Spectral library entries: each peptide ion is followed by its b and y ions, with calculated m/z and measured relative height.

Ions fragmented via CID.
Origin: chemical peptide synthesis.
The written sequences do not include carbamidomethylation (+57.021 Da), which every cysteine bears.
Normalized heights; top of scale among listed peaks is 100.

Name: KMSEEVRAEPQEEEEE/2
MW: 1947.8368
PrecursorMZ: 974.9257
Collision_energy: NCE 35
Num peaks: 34
466.237 1 b8(2+)
530.758 1 b9(2+)
535.188 2 y4
579.285 1 b10(2+)
605.260 4 b5
623.265 2 y10(2+)
643.314 4 b11(2+)
664.231 4 y5
704.328 6 b6
707.835 9 b12(2+)
772.357 24 b13(2+)
792.289 4 y6
801.842 9 y13(2+)
836.878 43 b14(2+)
845.358 8 y14(2+)
860.429 14 b7
889.342 66 y7
901.399 63 b15(2+)
910.878 19 y15(2+)
931.467 13 b8
1018.385 3 y8
1060.509 100 b9
1089.422 2 y9
1157.562 4 b10
1245.523 14 y10
1285.620 14 b11
1344.591 10 y11
1414.663 19 b12
1473.634 6 y12
1543.706 4 b13
1602.677 2 y13
1672.748 3 b14
1689.709 10 y14
1820.749 6 y15

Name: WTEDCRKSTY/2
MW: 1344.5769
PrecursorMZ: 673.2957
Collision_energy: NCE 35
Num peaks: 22
283.129 14 y2
288.134 25 b2
370.161 6 y3
407.697 23 y6(2+)
417.177 5 b3
424.671 1 b6(2+)
465.211 13 y7(2+)
488.719 13 b7(2+)
498.256 15 y4
529.732 53 y8(2+)
532.204 86 b4
580.256 95 y9(2+)
582.759 60 b9(2+)
654.357 13 y5
692.234 2 b5
814.388 100 y6
848.336 16 b6
929.415 60 y7
976.431 39 b7
1058.457 72 y8
1063.463 8 b8
1159.505 20 y9

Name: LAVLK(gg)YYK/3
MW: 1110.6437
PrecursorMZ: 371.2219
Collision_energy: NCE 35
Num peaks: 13
147.113 4 y1
185.128 30 b2
284.197 9 b3
310.176 9 y2
320.213 5 b5(2+)
358.192 13 y4(2+)
397.281 3 b4
414.734 32 y5(2+)
464.269 100 y6(2+)
473.239 15 y3
499.787 70 y7(2+)
715.377 10 y4
828.461 3 y5

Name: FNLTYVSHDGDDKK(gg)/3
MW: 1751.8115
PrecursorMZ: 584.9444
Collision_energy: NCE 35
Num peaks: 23
261.156 3 y1
262.119 24 b2
375.203 8 b3
389.251 10 y2
396.180 1 y6(2+)
464.710 9 y7(2+)
476.250 5 b4
481.740 4 b8(2+)
504.278 4 y3
508.226 11 y8(2+)
539.254 6 b9(2+)
557.760 18 y9(2+)
619.305 2 y4
625.278 3 b11(2+)
639.314 61 b5
676.326 3 y5
682.791 5 b12(2+)
689.815 82 y11(2+)
738.382 4 b6
746.839 100 b13(2+)
791.353 4 y6
803.379 25 y13(2+)
928.412 2 y7

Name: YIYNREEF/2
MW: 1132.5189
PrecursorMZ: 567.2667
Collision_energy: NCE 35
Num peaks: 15
166.086 3 y1
277.155 30 b2
420.206 1 b6(2+)
429.193 5 y6(2+)
440.218 4 b3
484.727 21 b7(2+)
485.735 7 y7(2+)
554.261 1 b4
580.273 3 y4
694.315 14 y5
710.362 4 b5
839.405 10 b6
857.379 100 y6
968.447 18 b7
970.463 2 y7

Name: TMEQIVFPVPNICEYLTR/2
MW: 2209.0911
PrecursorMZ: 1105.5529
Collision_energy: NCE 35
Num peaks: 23
362.138 1 b3
389.251 2 y3
490.197 3 b4
552.314 2 y4
603.281 7 b5
681.357 1 y5
702.349 15 b6
754.882 3 y12(2+)
804.416 3 y13(2+)
841.387 5 y6
849.417 23 b7
924.987 1 y15(2+)
946.470 2 b8
954.471 1 y7
989.509 1 y16(2+)
1045.539 21 b9
1165.567 51 y9
1264.635 3 y10
1361.688 100 y11
1369.718 2 b12
1508.757 51 y12
1607.825 13 y13
1720.909 1 y14

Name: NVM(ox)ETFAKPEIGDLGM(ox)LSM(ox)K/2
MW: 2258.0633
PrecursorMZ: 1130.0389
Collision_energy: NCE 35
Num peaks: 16
591.244 8 b5
738.313 8 b6
809.350 25 b7
811.405 58 y7
885.444 8 y16(2+)
937.445 8 b8
949.966 8 y17(2+)
983.454 17 y9
1023.483 17 y18(2+)
1034.498 33 b9
1056.986 17 b19(2+)
1096.538 8 y10
1322.633 100 y12
1448.673 67 b13
1450.728 25 y13
1521.765 17 y14